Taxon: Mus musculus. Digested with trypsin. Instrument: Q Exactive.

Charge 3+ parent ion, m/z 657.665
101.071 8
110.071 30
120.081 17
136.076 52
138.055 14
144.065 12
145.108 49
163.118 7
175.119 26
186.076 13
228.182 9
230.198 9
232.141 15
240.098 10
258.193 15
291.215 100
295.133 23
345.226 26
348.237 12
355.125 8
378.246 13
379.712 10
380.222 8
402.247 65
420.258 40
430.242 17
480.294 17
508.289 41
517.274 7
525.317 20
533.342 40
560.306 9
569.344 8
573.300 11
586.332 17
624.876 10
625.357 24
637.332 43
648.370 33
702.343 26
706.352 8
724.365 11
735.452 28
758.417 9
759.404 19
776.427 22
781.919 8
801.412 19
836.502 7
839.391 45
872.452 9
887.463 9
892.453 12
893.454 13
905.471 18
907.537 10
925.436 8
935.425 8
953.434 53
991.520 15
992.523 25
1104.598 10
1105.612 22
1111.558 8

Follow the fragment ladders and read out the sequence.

For the precursor at m/z 657.665 in charge state 3+, the neutral mass is 1969.973 Da.

y series, C-terminal end first, starting from the mass of water plus a proton (19.018):
y1 291.215: +272.197 = K(+144.10)
y2 420.258: +129.043 = E
y3 533.342: +113.084 = L/I
y4 648.370: +115.028 = D
y5 776.427: +128.057 = Q
y6 905.471: +129.044 = E
Beyond the last y ion, up to the whole peptide (MH+): 1065.51 = residues left unassigned

b series, N-terminal residue first, counted from a proton (1.007):
b1 232.141: +231.134 = S with the terminal +144.10
b2 345.226: +113.085 = L/I
b3 508.289: +163.063 = Y
b4 637.332: +129.043 = E
b5 724.365: +87.033 = S
b6 839.391: +115.026 = D
b7 953.434: +114.043 = N

Joining the ladders at b 953.434 and y 905.471: 113.08 = L/I

Answer: the peptide is [iTRAQ4plex]-SLYESDNLEQDLEK[iTRAQ4plex], with calculated mass 1969.972 Da. The masses do not tell L from I, so that choice is not read from the ladders.

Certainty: 99%
Peak assignments: 291.215 y_1 | 402.247 y_2-H2O | 953.434 b_7 | 136.076 immonium Y | 145.108 whole tag | 839.391 b_6 | 637.332 b_4 | 508.289 b_3 | 420.258 y_2 | 533.342 y_3 | 648.370 y_4 | 345.226 b_2 | 776.427 y_5 | 759.404 y_5-NH3 | 905.471 y_6 | 480.294 a_3 | 232.141 b_1 | 724.365 b_5 | 379.712 y_5-H2O 2+ | 758.417 y_5-H2O | 887.463 y_6-H2O | 706.352 b_5-H2O | 935.425 b_7-H2O | 925.436 a_7 | 101.071 immonium Q